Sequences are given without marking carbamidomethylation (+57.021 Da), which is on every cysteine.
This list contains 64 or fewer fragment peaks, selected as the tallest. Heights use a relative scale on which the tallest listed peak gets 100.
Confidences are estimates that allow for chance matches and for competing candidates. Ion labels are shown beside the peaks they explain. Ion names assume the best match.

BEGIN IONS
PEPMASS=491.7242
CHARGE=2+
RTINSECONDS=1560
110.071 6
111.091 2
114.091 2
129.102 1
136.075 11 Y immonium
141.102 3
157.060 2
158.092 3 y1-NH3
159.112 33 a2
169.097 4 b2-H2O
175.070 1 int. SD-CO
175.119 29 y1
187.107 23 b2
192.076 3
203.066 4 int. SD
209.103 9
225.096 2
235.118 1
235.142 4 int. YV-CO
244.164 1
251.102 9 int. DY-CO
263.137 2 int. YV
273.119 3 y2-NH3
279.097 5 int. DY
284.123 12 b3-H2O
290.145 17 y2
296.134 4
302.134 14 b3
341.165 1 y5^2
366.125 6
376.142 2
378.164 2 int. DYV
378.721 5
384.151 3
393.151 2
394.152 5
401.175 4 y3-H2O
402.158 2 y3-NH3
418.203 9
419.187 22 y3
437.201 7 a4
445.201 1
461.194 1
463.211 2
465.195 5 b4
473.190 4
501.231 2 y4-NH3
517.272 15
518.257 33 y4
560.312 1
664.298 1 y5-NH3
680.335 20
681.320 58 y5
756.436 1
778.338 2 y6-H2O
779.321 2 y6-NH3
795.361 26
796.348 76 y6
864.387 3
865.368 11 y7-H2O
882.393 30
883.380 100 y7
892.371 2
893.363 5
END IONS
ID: VSDYVQ[Deamidated]DR (prob. 90%)
Modifications: deamidation on Q6 | Molecular formula: C41H63N11O17 | Theoretical neutral mass: 981.4403 Da | Cleavages seen: 7 of 7 | Source protein: tRNA (guanine-N(7)-)-methyltransferase (METTL1, Q9UBP6) | Neutral mass: 981.434 Da | Order not fixed by the main ion series: none

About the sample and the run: Biological source: Homo sapiens. The protease here was trypsin. Precursors were fragmented using HCD.